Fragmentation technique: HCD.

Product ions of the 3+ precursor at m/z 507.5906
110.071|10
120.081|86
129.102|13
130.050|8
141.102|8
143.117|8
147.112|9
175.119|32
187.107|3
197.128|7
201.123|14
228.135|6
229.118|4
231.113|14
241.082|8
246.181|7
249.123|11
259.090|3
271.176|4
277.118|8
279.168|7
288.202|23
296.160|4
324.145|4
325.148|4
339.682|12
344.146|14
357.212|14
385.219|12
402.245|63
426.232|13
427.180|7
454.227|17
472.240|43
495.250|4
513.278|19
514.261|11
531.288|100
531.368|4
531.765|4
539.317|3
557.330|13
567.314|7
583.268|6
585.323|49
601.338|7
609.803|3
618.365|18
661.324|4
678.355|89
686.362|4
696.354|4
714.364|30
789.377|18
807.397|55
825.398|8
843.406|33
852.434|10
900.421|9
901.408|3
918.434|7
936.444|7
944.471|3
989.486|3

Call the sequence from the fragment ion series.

Precursor m/z 507.5906, charge 3+, neutral mass 1519.750 Da.

Reading the y ions from the C-terminus, with water plus a proton (19.018) as the start:
y1 175.119: +156.101 = R
y2 288.202: +113.083 = L/I
y3 402.245: +114.043 = N
y4 531.288: +129.043 = E
y5 678.355: +147.067 = F
y6 807.397: +129.042 = E
y7 936.444: +129.047 = E
Interval from the last y ion to the full peptide (MH+): 584.31 = unidentified residues

Start at 1.007 (a proton) and follow the b series from the N-terminus:
b? 357.212: +356.205 = unidentified residues
b? 472.240: +115.028 = D
b? 585.323: +113.083 = L/I
b? 714.364: +129.041 = E
b? 843.406: +129.042 = E

What the steps support is (356.205 Da)DLEEFENLR; they leave the rest open. L stands for leucine or isoleucine, which have the same mass.

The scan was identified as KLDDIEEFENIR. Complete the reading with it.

KLD weighs 356.206, for the gap of 356.205.
The peptide's calculated mass is 1519.752 Da.

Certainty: 99%
Assigned peaks: 175.119 -> y1 +R, 288.202 -> y2 +I, 402.245 -> y3 +N, 531.288 -> y4 +E, 678.355 -> y5 +F, 339.682 -> y5(2+), 807.397 -> y6 +E, 936.444 -> y7 +E, 357.212 -> b3 +KLD, 472.240 -> b4 +D, 585.323 -> b5 +I, 714.364 -> b6 +E, 843.406 -> b7 +E, 271.176 -> y2-17, 385.219 -> y3-17, 513.278 -> y4-18, 514.261 -> y4-17, 661.324 -> y5-17, 918.434 -> y7-18, 454.227 -> b4-18, 567.314 -> b5-18, 696.354 -> b6-18, 825.398 -> b7-18, 557.330 -> a5, 201.123 -> LD-28 internal, 228.135 -> NI internal, 229.118 -> LD internal, 241.082 -> EE-18 internal, 249.123 -> EF-28 internal, 259.090 -> EE internal, 277.118 -> EF internal, 344.146 -> LDD internal, 120.081 -> immonium F